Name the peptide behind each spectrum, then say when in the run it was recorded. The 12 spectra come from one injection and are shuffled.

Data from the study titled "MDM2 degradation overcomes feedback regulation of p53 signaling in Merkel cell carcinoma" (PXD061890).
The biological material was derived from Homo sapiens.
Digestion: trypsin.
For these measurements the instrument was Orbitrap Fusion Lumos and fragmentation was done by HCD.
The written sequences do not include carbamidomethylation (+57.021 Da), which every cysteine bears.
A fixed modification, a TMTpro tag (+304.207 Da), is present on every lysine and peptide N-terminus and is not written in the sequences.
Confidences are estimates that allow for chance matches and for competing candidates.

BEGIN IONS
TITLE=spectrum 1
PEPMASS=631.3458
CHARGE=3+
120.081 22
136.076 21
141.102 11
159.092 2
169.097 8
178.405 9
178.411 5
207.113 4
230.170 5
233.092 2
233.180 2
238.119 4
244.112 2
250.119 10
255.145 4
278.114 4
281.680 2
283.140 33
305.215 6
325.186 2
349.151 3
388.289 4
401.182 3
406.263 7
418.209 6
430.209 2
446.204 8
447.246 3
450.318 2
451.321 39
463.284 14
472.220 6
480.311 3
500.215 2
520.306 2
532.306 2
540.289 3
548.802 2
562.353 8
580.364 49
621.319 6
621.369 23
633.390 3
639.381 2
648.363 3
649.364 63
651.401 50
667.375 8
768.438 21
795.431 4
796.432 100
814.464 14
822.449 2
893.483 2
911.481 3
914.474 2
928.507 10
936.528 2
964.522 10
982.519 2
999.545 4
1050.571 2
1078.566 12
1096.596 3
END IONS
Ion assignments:
* 451.321 = y1 +K
* 580.364 = y2 +E
* 651.401 = y3 +A
* 814.464 = y4 +Y
* 928.507 = y5 +N
* 999.545 = y6 +A
* 1096.596 = y7 +P
* 548.802 = y7^2+
* 406.263 = b1 +T
* 463.284 = b2 +G
* 649.364 = b3 +W
* 796.432 = b4 +F
* 893.483 = b5 +P
* 964.522 = b6 +A
* 1078.566 = b7 +N
* 562.353 = y2-H2O
* 281.680 = y2-H2O^2+
* 633.390 = y3-H2O
* 911.481 = y5-NH3
* 982.519 = y6-NH3
* 540.289 = y7-NH3^2+
* 621.369 = a3
* 768.438 = a4
* 936.528 = a6
* 1050.571 = a7
* 141.102 = internal-PA-CO
* 169.097 = internal-PA
* 250.119 = internal-NY-CO
* 278.114 = internal-NY
* 283.140 = internal-PAN
* 349.151 = internal-ANY
* 430.209 = internal-FPAN
* 446.204 = internal-PANY
* 120.081 = Imm-F
* 136.076 = Imm-Y
* 159.092 = Imm-W
* 305.215 = intact tag
Rank 1: TGWFPANYAEK (99%)
Retention time: 53.6 min

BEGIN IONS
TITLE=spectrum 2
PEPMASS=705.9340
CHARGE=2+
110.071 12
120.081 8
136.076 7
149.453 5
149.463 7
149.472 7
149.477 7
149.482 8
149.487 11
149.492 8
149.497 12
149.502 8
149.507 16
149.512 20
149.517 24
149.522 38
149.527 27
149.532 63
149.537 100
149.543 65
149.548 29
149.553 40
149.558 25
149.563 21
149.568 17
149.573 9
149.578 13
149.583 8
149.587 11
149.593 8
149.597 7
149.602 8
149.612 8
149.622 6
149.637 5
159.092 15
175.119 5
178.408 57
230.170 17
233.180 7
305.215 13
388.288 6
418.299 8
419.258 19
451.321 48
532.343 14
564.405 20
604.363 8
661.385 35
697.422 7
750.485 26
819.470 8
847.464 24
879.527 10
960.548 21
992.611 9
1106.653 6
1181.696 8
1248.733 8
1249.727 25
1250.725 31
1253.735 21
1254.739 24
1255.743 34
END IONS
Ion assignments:
* 451.321 = y1 +K
* 564.405 = y2 +L
* 750.485 = y3 +W
* 879.527 = y4 +E
* 992.611 = y5 +L
* 419.258 = b2 +GG
* 532.343 = b3 +L
* 661.385 = b4 +E
* 847.464 = b5 +W
* 960.548 = b6 +L
* 819.470 = a5
* 697.422 = p-NH3^2+
* 159.092 = Imm-W
* 305.215 = intact tag
Rank 1: GGLEWLK (98%)
Retention time: 54.4 min

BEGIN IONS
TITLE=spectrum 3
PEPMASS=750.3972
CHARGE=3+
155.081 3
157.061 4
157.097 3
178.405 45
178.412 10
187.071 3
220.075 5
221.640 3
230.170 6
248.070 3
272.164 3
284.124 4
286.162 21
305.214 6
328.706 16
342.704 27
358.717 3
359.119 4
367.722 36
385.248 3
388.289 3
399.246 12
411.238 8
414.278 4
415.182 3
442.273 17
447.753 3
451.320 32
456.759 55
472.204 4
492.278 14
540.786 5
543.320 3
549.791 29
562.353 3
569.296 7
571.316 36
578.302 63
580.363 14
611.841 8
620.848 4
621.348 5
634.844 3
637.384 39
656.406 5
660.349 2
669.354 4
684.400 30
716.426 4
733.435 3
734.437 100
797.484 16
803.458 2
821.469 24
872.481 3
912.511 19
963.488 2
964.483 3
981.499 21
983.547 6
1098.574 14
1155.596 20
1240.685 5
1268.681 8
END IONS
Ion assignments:
* 451.320 = y1 +K
* 580.363 = y2 +E
* 637.384 = y3 +G
* 734.437 = y4 +P
* 367.722 = y4^2+
* 821.469 = y5 +S
* 411.238 = y5^2+
* 981.499 = y6 +C
* 442.273 = b1 +H
* 221.640 = b1^2+
* 571.316 = b2 +E
* 286.162 = b2^2+
* 684.400 = b3 +I
* 342.704 = b3^2+
* 797.484 = b4 +L
* 399.246 = b4^2+
* 912.511 = b5 +D
* 456.759 = b5^2+
* 983.547 = b6 +A
* 492.278 = b6^2+
* 1098.574 = b7 +D
* 549.791 = b7^2+
* 1155.596 = b8 +G
* 578.302 = b8^2+
* 1268.681 = b9 +I
* 634.844 = b9^2+
* 562.353 = y2-H2O
* 716.426 = y4-H2O
* 358.717 = y4-H2O^2+
* 803.458 = y5-H2O
* 963.488 = y6-H2O
* 447.753 = b5-H2O^2+
* 540.786 = b7-H2O^2+
* 569.296 = b8-H2O^2+
* 414.278 = a1
* 543.320 = a2
* 656.406 = a3
* 1240.685 = a9
* 155.081 = internal-PG
* 187.071 = internal-DA
* 220.075 = internal-CS-CO
* 248.070 = internal-CS
* 284.124 = internal-PGE
* 359.119 = internal-DADG
* 415.182 = internal-LDAD
* 305.214 = intact tag
* 964.483 = y6-H2O iso1
Rank 1: HEILDADGICSPGEK (99%)
Retention time: 34.6 min

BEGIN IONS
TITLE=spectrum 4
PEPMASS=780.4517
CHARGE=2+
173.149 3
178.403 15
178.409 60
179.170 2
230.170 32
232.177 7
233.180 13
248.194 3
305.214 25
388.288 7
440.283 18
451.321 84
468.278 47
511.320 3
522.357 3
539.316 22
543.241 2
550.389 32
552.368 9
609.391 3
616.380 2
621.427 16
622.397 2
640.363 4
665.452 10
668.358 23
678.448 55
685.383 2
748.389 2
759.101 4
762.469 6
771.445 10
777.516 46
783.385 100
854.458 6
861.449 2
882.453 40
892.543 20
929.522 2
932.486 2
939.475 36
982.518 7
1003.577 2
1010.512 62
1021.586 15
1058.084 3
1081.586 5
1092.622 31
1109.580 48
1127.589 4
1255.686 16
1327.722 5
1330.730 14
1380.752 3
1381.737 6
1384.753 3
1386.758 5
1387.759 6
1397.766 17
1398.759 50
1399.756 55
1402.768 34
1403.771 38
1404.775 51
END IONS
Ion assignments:
* 451.321 = y1 +K
* 550.389 = y2 +V
* 621.427 = y3 +A
* 678.448 = y4 +G
* 777.516 = y5 +V
* 892.543 = y6 +D
* 1021.586 = y7 +E
* 1092.622 = y8 +A
* 468.278 = b1 +Y
* 539.316 = b2 +A
* 668.358 = b3 +E
* 783.385 = b4 +D
* 882.453 = b5 +V
* 939.475 = b6 +G
* 1010.512 = b7 +A
* 1109.580 = b8 +V
* 1003.577 = y7-H2O
* 440.283 = a1
* 511.320 = a2
* 640.363 = a3
* 854.458 = a5
* 982.518 = a7
* 1081.586 = a8
* 771.445 = p-H2O^2+
* 305.214 = intact tag
Rank 1: YAEDVGAVK (99%)
Retention time: 26.6 min

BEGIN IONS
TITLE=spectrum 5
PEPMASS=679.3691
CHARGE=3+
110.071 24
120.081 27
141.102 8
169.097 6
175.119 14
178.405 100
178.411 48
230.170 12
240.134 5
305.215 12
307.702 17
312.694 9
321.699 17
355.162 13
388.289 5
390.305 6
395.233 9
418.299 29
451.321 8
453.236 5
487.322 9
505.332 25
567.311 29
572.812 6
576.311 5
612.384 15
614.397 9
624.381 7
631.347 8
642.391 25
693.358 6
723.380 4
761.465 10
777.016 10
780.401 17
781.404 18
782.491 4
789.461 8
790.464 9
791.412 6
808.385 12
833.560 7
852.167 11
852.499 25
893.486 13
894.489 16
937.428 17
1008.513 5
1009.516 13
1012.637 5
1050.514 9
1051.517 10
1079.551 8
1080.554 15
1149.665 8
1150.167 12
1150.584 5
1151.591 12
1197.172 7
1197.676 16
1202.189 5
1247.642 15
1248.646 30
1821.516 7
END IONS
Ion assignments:
* 175.119 = y1 +R
* 576.311 = y5
* 723.380 = y6 +F
* 780.401 = y7 +G
* 893.486 = y8 +L
* 1008.513 = y9 +D
* 1079.551 = y10 +A
* 1150.584 = y11 +A
* 1247.642 = y12 +P
* 418.299 = b1 +I
* 505.332 = b2 +S
* 642.391 = b3 +H
* 321.699 = b3^2+
* 789.461 = b4 +F
* 395.233 = b4^2+
* 487.322 = b2-H2O
* 624.381 = b3-H2O
* 312.694 = b3-H2O^2+
* 390.305 = a1
* 614.397 = a3
* 761.465 = a4
* 240.134 = internal-PAA
* 355.162 = internal-PAAD
* 110.071 = Imm-H
* 120.081 = Imm-F
* 305.215 = intact tag
Rank 1: ISHFPAADLGFSVSQR (99%)
Retention time: 58.3 min

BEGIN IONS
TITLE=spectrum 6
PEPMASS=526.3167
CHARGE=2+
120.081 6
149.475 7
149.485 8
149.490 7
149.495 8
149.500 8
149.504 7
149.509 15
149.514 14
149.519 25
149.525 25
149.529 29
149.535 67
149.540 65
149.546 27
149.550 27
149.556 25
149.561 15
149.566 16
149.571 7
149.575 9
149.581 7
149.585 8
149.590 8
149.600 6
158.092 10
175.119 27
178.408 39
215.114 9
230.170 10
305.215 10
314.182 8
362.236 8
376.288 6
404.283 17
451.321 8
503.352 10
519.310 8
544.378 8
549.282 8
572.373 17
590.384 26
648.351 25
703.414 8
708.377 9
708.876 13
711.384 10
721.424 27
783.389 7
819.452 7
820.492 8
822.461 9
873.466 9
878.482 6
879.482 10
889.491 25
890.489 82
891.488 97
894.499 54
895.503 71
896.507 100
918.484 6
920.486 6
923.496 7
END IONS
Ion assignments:
* 175.119 = y1 +R
* 549.282 = y5
* 648.351 = y6 +V
* 404.283 = b1 +V
* 503.352 = b2 +V
* 590.384 = b3 +S
* 721.424 = b4 +M
* 820.492 = b5 +V
* 158.092 = y1-NH3
* 215.114 = y2-NH3
* 314.182 = y3-NH3
* 572.373 = b3-H2O
* 703.414 = b4-H2O
* 376.288 = a1
* 305.215 = intact tag
Rank 1: VVSMVGR (99%)
Retention time: 22.8 min

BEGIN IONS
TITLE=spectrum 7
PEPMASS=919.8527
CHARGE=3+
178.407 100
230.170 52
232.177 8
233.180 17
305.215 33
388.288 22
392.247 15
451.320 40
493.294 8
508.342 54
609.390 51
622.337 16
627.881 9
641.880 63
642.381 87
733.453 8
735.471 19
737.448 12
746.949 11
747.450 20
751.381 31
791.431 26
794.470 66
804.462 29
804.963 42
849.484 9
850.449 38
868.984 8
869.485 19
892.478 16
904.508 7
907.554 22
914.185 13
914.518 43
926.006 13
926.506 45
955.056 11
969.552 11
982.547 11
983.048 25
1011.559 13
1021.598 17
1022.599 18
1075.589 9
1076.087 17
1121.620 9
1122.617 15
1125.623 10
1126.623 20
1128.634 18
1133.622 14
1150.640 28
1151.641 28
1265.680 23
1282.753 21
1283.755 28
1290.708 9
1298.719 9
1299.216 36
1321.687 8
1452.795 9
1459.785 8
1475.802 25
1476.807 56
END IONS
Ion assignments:
* 451.320 = y1 +K
* 508.342 = y2 +G
* 609.390 = y3 +T
* 737.448 = y4 +Q
* 794.470 = y5 +G
* 907.554 = y6 +L
* 1021.598 = y7 +N
* 1150.640 = y8 +E
* 1475.802 = y11 +PID
* 392.247 = b1 +S
* 493.294 = b2 +T
* 622.337 = b3 +E
* 751.381 = b4 +E
* 850.449 = b5 +V
* 1282.753 = b6 +K
* 641.880 = b6^2+
* 746.949 = b8^2+ +PI
* 804.462 = b9^2+ +D
* 868.984 = b10^2+ +E
* 926.006 = b11^2+ +N
* 982.547 = b12^2+ +L
* 1133.622 = y8-NH3
* 914.185 = p-NH3^3+
* 305.215 = intact tag
* 642.381 = b6^2+ iso1
* 747.450 = b8^2+ iso1
* 804.963 = b9^2+ iso1
* 1022.599 = y7 iso1
* 1151.641 = y8 iso1
* 1283.755 = b6 iso1
Rank 1: STEEVKPIDENLGQTGK (99%)
Retention time: 34.6 min

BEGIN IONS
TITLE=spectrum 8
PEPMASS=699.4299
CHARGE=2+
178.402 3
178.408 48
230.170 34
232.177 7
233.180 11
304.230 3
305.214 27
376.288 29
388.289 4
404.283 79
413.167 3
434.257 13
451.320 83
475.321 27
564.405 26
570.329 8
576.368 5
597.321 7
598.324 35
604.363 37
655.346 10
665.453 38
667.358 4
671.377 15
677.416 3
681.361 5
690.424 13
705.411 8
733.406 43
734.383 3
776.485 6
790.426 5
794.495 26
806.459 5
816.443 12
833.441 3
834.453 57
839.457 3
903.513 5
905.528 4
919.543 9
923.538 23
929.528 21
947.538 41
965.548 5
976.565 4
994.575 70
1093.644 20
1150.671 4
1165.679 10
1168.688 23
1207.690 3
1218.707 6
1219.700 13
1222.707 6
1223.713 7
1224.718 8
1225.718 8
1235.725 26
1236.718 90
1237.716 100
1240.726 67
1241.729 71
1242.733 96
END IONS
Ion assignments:
* 451.320 = y1 +K
* 564.405 = y2 +I
* 665.453 = y3 +T
* 794.495 = y4 +E
* 923.538 = y5 +E
* 994.575 = y6 +A
* 404.283 = b1 +V
* 475.321 = b2 +A
* 604.363 = b3 +E
* 733.406 = b4 +E
* 834.453 = b5 +T
* 947.538 = b6 +I
* 776.485 = y4-H2O
* 905.528 = y5-H2O
* 976.565 = y6-H2O
* 816.443 = b5-H2O
* 929.528 = b6-H2O
* 376.288 = a1
* 576.368 = a3
* 705.411 = a4
* 806.459 = a5
* 919.543 = a6
* 690.424 = p-H2O^2+
* 305.214 = intact tag
Rank 1: VAEETIK (99%)
Retention time: 22.7 min

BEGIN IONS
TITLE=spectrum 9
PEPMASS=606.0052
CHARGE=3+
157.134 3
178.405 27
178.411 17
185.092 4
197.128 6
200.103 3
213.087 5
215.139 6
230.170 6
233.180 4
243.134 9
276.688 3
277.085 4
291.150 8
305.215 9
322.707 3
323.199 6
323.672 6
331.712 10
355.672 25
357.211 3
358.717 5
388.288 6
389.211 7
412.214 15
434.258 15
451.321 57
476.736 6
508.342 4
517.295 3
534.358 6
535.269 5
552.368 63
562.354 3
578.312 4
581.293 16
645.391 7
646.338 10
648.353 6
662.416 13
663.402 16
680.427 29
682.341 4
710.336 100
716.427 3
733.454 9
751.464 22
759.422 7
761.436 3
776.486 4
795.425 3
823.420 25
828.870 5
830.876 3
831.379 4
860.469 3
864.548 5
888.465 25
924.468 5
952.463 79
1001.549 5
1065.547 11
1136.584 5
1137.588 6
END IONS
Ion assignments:
* 451.321 = y1 +K
* 552.368 = y2 +T
* 276.688 = y2^2+
* 680.427 = y3 +Q
* 751.464 = y4 +A
* 864.548 = y5 +L
* 434.258 = b1 +E
* 581.293 = b2 +M(ox)
* 710.336 = b3 +E
* 823.420 = b4 +L
* 952.463 = b5 +E
* 1065.547 = b6 +L
* 1136.584 = b7 +A
* 534.358 = y2-H2O
* 662.416 = y3-H2O
* 663.402 = y3-NH3
* 331.712 = y3-H2O^2+
* 733.454 = y4-H2O
* 517.295 = b2-CH4SO
* 646.338 = b3-CH4SO
* 759.422 = b4-CH4SO
* 888.465 = b5-CH4SO
* 1001.549 = b6-CH4SO
* 682.341 = a3
* 795.425 = a4
* 924.468 = a5
* 200.103 = internal-AQ
* 215.139 = internal-EL-CO
* 243.134 = internal-EL
* 277.085 = internal-M(ox)E
* 305.215 = intact tag
* 1137.588 = b7 iso1
Rank 1: EM(ox)ELELAQTK (99%)
Retention time: 33.1 min

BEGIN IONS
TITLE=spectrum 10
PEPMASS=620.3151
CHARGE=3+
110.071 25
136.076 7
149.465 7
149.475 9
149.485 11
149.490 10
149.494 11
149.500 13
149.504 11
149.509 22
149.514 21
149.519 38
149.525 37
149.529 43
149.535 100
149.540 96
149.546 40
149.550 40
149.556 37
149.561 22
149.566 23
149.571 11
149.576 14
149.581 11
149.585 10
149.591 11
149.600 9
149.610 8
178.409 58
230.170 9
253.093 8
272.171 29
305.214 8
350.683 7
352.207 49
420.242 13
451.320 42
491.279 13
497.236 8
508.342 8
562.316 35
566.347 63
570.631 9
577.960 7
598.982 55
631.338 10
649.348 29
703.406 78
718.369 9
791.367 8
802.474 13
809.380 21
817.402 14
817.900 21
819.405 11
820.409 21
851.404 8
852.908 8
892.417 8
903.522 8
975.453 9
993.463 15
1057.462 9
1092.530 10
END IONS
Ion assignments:
* 451.320 = y1 +K
* 566.347 = y2 +D
* 703.406 = y3 +H
* 352.207 = y3^2+
* 802.474 = y4 +V
* 903.522 = y5 +T
* 420.242 = b1 +D
* 491.279 = b2 +A
* 562.316 = b3 +A
* 649.348 = b4 +S
* 809.380 = b5 +C
* 1057.462 = b7 +M(ox)T
* 631.338 = b4-H2O
* 791.367 = b5-H2O
* 892.417 = b6-CH4SO
* 993.463 = b7-CH4SO
* 1092.530 = b8-CH4SO
* 598.982 = p-CH4SO^3+
* 110.071 = Imm-H
* 305.214 = intact tag
Rank 1: DAASCM(ox)TVHDK (99%)
Retention time: 9.4 min

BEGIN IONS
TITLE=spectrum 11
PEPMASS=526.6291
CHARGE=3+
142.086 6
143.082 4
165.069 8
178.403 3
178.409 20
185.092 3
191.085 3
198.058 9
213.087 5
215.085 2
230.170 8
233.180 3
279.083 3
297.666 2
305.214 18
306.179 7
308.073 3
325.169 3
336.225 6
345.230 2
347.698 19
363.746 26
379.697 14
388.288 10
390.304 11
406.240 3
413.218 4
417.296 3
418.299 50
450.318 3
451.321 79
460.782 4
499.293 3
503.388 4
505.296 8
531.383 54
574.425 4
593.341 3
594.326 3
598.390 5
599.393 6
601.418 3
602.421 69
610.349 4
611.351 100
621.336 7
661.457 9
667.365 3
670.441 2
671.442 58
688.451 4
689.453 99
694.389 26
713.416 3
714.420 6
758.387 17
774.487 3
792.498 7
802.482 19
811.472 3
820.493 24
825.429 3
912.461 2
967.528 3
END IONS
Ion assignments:
* 451.321 = y1 +K
* 611.351 = y2 +C
* 306.179 = y2^2+
* 758.387 = y3 +M(ox)
* 379.697 = y3^2+
* 418.299 = b1 +L
* 531.383 = b2 +L
* 602.421 = b3 +A
* 689.453 = b4 +S
* 820.493 = b5 +M
* 967.528 = b6 +M(ox)
* 593.341 = y2-H2O
* 594.326 = y2-NH3
* 297.666 = y2-NH3^2+
* 694.389 = y3-CH4SO
* 347.698 = y3-CH4SO^2+
* 825.429 = y4-CH4SO
* 912.461 = y5-CH4SO
* 671.442 = b4-H2O
* 802.482 = b5-H2O
* 390.304 = a1
* 503.388 = a2
* 574.425 = a3
* 661.457 = a4
* 792.498 = a5
* 505.296 = p-CH4SO^3+
* 279.083 = internal-MM(ox)
* 308.073 = internal-M(ox)C
* 305.214 = intact tag
Rank 1: LLASMM(ox)CK (99%)
Retention time: 47.5 min

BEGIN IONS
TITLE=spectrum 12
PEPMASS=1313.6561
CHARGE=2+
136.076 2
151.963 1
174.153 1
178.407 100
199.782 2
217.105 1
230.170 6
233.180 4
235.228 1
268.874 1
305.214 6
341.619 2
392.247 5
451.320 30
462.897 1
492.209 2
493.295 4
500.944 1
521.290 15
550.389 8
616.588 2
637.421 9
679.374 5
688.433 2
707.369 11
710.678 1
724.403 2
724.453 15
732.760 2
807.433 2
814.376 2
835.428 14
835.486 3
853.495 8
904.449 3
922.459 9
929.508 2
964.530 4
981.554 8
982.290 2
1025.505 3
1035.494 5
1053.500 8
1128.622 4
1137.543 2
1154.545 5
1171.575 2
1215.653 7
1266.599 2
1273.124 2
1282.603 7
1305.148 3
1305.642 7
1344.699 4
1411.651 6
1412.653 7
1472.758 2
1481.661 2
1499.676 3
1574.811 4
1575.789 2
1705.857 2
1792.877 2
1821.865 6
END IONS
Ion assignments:
* 451.320 = y1 +K
* 550.389 = y2 +V
* 637.421 = y3 +S
* 724.453 = y4 +S
* 853.495 = y5 +E
* 981.554 = y6 +Q
* 1128.622 = y7 +F
* 1215.653 = y8 +S
* 1344.699 = y9 +E
* 1472.758 = y10 +Q
* 392.247 = b1 +S
* 521.290 = b2 +E
* 707.369 = b3 +W
* 835.428 = b4 +Q
* 922.459 = b5 +S
* 1053.500 = b6 +M
* 1154.545 = b7 +T
* 1282.603 = b8 +Q
* 1411.651 = b9 +E
* 835.486 = y5-H2O
* 964.530 = y6-NH3
* 904.449 = b5-H2O
* 1035.494 = b6-H2O
* 1481.661 = b10-NH3
* 493.295 = a2
* 679.374 = a3
* 807.433 = a4
* 1025.505 = a6
* 1305.148 = p-NH3^2+
* 492.209 = internal-QESF
* 305.214 = intact tag
* 1305.642 = p-NH3^2+ iso1
* 1412.653 = b9 iso1
Rank 1: SEWQSMTQESFQESSVK (99%)
Retention time: 48.5 min